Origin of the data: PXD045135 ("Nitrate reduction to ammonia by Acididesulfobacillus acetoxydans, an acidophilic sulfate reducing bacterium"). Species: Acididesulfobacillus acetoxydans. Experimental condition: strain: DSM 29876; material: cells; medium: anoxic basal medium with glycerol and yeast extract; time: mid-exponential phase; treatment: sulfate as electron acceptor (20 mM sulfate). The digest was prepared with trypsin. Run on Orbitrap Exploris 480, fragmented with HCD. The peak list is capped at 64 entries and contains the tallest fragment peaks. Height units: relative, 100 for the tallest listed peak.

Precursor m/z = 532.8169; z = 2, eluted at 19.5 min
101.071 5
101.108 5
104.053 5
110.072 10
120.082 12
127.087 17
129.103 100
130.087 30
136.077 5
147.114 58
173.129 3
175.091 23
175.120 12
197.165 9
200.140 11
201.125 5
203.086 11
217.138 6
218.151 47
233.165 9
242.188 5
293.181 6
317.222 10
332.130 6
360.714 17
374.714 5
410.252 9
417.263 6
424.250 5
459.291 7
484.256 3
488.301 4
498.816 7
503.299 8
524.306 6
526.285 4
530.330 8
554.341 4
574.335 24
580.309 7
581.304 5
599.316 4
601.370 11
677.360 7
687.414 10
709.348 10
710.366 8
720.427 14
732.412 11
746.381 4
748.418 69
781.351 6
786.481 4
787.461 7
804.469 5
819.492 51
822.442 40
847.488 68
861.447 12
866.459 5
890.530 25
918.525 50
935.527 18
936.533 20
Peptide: FIRAPYVAK
P(correct): 99%
Modified residues: none | Formula: C52H81N13O11 | Theoretical neutral mass: 1063.6179 Da | Mass error: +1.3 ppm | Bond coverage: 6 of 8 | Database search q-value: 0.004 | Protein: Pyridoxal 5'-phosphate synthase subunit PdxT (pdxT, A0A8S0XUY0) | Taxon: Acididesulfobacillus acetoxydans | Cleavage: one end was not made by the enzyme | Order not fixed by the main ion series: F1-R3
Assigned peaks:
- 129.10: y1-H2O
- 748.42: b6
- 847.49: b7
- 147.11: y1
- 819.49: a7
- 918.53: b8
- 218.15: y2
- 130.09: y1-NH3
- 890.53: a8
- 720.43: a6
- 120.08: imm. F
- 200.14: y2-H2O
- 317.22: y3
- 233.17: a2
- 524.31: parent-NH3(2+)
- 293.18: b5(2+)
- 417.26: b3
- 374.71: b6(2+)
- 424.25: b7(2+)
- 136.08: imm. Y
- 201.13: y2-NH3
- 101.11: imm. K
- 488.30: b4